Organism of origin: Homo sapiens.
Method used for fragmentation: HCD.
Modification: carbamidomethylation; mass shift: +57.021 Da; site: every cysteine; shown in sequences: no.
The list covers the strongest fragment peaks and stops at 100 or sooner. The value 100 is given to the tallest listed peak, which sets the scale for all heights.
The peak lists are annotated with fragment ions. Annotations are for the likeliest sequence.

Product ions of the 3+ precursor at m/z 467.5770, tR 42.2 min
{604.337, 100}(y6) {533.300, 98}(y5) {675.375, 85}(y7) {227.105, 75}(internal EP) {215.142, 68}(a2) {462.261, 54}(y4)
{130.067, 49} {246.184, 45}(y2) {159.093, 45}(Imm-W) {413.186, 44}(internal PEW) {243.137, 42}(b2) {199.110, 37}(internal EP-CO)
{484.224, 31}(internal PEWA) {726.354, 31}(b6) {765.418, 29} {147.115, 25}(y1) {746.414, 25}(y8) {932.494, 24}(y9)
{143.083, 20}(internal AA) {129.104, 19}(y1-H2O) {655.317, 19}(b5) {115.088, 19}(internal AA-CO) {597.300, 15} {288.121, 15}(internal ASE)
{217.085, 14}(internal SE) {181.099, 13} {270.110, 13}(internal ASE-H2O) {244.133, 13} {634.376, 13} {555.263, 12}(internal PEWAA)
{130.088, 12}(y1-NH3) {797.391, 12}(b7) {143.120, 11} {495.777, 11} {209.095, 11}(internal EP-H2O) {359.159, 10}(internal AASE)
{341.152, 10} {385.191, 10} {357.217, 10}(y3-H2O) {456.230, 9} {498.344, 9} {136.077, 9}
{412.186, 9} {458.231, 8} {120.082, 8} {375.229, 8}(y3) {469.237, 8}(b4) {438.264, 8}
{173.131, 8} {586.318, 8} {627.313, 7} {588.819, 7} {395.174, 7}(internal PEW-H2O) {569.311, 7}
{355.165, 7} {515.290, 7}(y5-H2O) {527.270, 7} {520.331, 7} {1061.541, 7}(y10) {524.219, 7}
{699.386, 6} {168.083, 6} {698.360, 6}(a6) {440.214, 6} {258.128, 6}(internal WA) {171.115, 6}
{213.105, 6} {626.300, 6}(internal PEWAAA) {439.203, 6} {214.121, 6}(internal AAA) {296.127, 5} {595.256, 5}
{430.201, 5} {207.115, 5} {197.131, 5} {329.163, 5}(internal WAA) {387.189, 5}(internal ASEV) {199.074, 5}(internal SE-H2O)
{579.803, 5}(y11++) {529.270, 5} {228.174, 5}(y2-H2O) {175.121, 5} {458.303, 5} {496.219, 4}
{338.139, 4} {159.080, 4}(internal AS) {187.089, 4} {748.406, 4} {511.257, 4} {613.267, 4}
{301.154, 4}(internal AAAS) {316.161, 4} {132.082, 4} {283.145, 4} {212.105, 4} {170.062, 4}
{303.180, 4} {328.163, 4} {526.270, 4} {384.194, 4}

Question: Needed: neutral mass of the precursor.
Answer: Subtract 1.00728 from the m/z and multiply the result by 3: 1399.709 Da.

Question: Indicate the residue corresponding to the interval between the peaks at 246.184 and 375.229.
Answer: Here the gap is 129.045, a match for glutamate (E) with its residue mass of 129.043.

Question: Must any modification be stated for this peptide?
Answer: No modification to report.

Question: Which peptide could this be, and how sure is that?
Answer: LEPEWAAAASEVK [near certain, 99%]

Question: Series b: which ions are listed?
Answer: b2, b4, b5, b6 and b7.